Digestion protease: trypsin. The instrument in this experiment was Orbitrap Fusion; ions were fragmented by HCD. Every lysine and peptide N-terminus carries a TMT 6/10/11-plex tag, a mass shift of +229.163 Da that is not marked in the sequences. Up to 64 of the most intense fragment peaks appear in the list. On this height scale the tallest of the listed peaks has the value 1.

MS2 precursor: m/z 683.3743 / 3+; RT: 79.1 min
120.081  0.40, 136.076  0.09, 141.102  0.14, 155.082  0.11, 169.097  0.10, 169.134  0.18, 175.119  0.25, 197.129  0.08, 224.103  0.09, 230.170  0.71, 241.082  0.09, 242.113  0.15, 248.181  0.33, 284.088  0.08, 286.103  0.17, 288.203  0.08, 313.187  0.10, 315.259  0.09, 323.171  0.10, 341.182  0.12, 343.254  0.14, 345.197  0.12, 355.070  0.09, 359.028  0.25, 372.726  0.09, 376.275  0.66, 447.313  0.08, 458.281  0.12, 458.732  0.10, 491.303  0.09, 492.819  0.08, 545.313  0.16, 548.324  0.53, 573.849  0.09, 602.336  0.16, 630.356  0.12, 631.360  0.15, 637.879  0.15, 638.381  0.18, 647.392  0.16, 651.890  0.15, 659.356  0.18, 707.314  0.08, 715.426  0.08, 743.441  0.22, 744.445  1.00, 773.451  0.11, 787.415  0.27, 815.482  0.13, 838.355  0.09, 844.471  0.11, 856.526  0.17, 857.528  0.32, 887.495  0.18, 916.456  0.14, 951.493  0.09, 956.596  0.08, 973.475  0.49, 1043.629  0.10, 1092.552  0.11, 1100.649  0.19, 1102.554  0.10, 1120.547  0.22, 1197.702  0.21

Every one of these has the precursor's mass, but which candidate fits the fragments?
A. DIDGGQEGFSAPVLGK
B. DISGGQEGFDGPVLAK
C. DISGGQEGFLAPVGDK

Option: C; peptide: DISGGQEGFLAPVGDK. Looking at matched b and y ions, we get 3 for A, 12 for B and 16 for C.

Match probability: 0.99
Peak assignments: 376.275 (y1), 491.303 (y2), 548.324 (y3), 647.392 (y4), 744.445 (y5), 372.726 (y5^2+), 815.482 (y6), 345.197 (b1), 458.281 (b2), 545.313 (b3), 602.336 (b4), 659.356 (b5), 787.415 (b6), 916.456 (b7), 973.475 (b8), 1120.547 (b9), 631.360 (a5), 1092.552 (a9), 141.102 (internal-AP-CO), 169.097 (internal-AP), 169.134 (internal-PV-CO), 197.129 (internal-PV), 120.081 (imm. F), 230.170 (cleaved tag)